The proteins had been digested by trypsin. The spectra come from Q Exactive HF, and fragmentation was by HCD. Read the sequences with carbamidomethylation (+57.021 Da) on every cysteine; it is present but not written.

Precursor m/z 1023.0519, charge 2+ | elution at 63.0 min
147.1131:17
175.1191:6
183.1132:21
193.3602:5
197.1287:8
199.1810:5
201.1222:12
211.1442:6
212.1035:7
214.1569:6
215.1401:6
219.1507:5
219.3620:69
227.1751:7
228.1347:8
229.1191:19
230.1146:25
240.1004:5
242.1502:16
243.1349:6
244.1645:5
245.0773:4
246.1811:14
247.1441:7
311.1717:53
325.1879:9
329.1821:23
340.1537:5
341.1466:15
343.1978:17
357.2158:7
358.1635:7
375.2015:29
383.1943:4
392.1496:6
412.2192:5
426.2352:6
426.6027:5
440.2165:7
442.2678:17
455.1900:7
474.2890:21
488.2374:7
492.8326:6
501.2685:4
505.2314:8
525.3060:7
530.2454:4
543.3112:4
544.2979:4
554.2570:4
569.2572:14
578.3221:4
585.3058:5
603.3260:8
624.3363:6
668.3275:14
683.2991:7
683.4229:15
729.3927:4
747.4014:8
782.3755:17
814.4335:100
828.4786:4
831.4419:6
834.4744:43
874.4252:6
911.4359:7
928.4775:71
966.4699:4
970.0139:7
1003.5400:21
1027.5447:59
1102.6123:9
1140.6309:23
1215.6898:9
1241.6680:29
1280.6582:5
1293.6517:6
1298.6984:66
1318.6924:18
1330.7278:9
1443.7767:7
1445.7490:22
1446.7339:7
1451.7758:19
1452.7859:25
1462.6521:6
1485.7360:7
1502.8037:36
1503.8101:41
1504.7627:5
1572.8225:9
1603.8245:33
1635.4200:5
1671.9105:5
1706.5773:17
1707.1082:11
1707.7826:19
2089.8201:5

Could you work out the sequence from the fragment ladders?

With a charge of 2+, the precursor at m/z 1023.0519 amounts to 2044.089 Da as a neutral molecule.

Reading from the C-terminal end, the y series starts at water plus a proton (19.018):
y1 147.1131: +128.0953 = K
y2 246.1811: +99.0680 = V
y4 474.2890: +228.1079 = possibly D + L/I, or E + V, or M + P (order not shown)
y5 603.3260: +129.0370 = E
y7 814.4335: +211.1075 = possibly N + P (order not shown)
y8 928.4775: +114.0440 = N
y9 1027.5447: +99.0672 = V
y10 1140.6309: +113.0862 = L/I
y11 1241.6680: +101.0371 = T
y12 1298.6984: +57.0304 = G
y13 1445.7490: +147.0506 = F
y15 1603.8245: +158.0755 = possibly A + S, or G + T (order not shown)
Last y ion to whole peptide (MH+): 441.27 = a gap of unknown composition

b series read N-terminus first; origin at a proton (1.007):
b2 201.1222: +200.1149 = possibly L/I + S, or T + V (order not shown)
b3 329.1821: +128.0599 = Q
b4 442.2678: +113.0857 = L/I
b5 543.3112: +101.0434 = T
b7 747.4014: +204.0902 = possibly F + G (order not shown)

b 543.3112 plus y 1445.7490 differs from the neutral mass plus two protons by 57.04 = G

Sequence with mass gaps: <200.1149>QLTGFGTLVN<211.1075>E<228.1079>VK. I and L are not distinguished.

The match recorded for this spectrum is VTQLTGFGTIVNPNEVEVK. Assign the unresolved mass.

VT weighs 200.116, for the gap of 200.1149.
PN weighs 211.096, for the gap of 211.1075.
VE weighs 228.111, for the gap of 228.1079.
Its calculated mass is 2044.084 Da, and the precursor gives 2044.089.

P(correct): 99%
Peak labels: {"y1": 147.11, "b2-H2O": 183.11, "internal LT-H2O": 197.13, "b2": 201.12, "internal NP": 212.10, "internal QL-CO": 214.16, "internal LT": 215.14, "internal EV": 229.12, "internal TQ": 230.11, "internal QL": 242.15, "y2": 246.18, "b3-H2O": 311.17, "internal TQL-H2O": 325.19, "b3": 329.18, "internal PNE": 341.15, "internal TQL": 343.20, "y3-H2O": 357.22, "internal EVE": 358.16, "internal PNEV": 440.22, "b4": 442.27, "internal NPNE": 455.19, "y4": 474.29, "b5-H2O": 525.31, "b5": 543.31, "internal PNEVE": 569.26, "y5": 603.33, "internal PNEVEV": 668.33, "b7-H2O": 729.39, "b7": 747.40, "y7": 814.43, "y8-NH3": 911.44, "y8": 928.48, "y9": 1027.54, "y10": 1140.63, "y11": 1241.67, "y12": 1298.70, "y13": 1445.75, "y14-NH3": 1485.74, "y14": 1502.80, "y14 13C": 1503.81, "y15": 1603.82}